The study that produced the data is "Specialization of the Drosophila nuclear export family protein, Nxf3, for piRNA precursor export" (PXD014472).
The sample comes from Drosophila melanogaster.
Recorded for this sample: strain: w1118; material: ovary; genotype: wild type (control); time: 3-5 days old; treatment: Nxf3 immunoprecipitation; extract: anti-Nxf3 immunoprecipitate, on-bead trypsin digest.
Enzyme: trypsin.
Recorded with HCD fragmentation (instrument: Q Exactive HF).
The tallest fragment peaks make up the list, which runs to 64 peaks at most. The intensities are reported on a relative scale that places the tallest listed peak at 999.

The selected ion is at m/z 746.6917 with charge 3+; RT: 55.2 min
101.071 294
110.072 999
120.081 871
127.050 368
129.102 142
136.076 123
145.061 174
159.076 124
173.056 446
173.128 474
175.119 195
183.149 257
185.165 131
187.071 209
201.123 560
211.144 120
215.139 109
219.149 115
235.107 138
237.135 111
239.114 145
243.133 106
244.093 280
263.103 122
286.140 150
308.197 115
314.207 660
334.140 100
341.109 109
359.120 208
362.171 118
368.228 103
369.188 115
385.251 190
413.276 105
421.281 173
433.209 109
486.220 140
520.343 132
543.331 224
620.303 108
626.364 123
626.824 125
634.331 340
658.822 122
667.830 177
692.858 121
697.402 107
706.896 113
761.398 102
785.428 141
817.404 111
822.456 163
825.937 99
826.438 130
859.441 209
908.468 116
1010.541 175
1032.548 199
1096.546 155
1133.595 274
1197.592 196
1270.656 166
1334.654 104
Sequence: GDADFVDAIHTSTFAM[+15.9949]GTPIR (very strong, 99%)
Modifications: oxidation on M16
Error: +4.9 ppm
Intensity explained: 48%
Measured neutral mass: 2237.053 Da
Stretches of unproven order: G1-D2, F5-V6, D7-I9, S12-T13, A15-M16, G17-T18, P19-I20
Fragment assignments: immonium H at 110.07 | immonium F at 120.08 | a2+ at 145.06 | b2+ at 173.06 | y1+ at 175.12 | b3+ at 244.09 | int(VDA) at 286.14 | int(ADF) at 334.14 | b4-H2O+ at 341.11 | b4+ at 359.12 | int(DFV) at 362.17 | y3-NH3+ at 368.23 | y3+ at 385.25 | int(ADFV) at 433.21 | y5+ at 543.33 | y6-CH4SO+ at 626.36 | y12-H2O++ at 658.82 | y12++ at 667.83 | y7-CH4SO+ at 697.40 | y7+ at 761.40 | y15++ at 817.40 | y8+ at 908.47 | y10-CH4SO+ at 1032.55 | y10+ at 1096.55 | y11-CH4SO+ at 1133.60 | y11+ at 1197.59 | y12-CH4SO+ at 1270.66 | y12+ at 1334.65